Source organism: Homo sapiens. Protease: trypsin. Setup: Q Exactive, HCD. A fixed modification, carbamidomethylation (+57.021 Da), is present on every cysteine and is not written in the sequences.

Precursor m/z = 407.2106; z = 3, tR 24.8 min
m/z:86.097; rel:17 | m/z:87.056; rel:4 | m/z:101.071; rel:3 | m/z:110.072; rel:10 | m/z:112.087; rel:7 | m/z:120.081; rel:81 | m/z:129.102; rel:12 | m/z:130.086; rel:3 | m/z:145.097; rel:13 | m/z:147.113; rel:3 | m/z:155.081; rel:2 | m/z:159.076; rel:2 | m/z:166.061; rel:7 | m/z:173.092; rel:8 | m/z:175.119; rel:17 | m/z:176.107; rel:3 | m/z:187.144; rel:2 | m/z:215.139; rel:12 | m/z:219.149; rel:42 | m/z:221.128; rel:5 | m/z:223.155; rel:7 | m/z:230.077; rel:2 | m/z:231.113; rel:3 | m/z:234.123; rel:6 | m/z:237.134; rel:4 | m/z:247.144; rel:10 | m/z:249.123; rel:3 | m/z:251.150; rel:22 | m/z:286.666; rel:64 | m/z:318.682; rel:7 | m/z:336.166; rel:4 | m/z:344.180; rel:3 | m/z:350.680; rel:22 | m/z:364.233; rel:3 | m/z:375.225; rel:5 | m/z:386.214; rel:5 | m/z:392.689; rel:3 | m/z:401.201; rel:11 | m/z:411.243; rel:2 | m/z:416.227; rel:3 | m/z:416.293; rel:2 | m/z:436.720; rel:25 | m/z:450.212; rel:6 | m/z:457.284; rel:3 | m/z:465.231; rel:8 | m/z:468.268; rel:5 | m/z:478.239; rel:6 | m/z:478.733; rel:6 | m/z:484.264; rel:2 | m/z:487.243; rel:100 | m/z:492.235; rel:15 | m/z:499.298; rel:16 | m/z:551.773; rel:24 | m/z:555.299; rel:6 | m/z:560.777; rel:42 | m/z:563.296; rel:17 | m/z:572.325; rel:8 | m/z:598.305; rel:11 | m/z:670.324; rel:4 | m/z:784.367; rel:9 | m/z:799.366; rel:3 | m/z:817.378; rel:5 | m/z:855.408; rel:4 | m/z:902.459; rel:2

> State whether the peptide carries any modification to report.
The answer is no.

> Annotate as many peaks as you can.
87.056 → Imm-N
112.087 → Imm-R-NH3
120.081 → Imm-F
145.097 → int TA-CO
155.081 → int GP
173.092 → int TA
175.119 → y1
219.149 → a2
221.128 → int FT-CO
230.077 → int ND
231.113 → int FT-H2O
247.144 → b2
249.123 → int FT
286.666 → y5^2+
344.180 → y6^2+
392.689 → y7-NH3^2+
401.201 → y7^2+
411.243 → y3-NH3
436.720 → y8^2+
468.268 → y4-NH3
478.239 → y9-H2O^2+
478.733 → y9-NH3^2+
487.243 → y9^2+
551.773 → y10-H2O^2+
555.299 → y5-NH3
560.777 → y10^2+
572.325 → y5
670.324 → y6-NH3
784.367 → y7-NH3
855.408 → y8-NH3

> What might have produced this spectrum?
1) VFTANDSGPRR	99%

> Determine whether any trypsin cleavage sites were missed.
1 (after R10).

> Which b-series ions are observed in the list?
b2.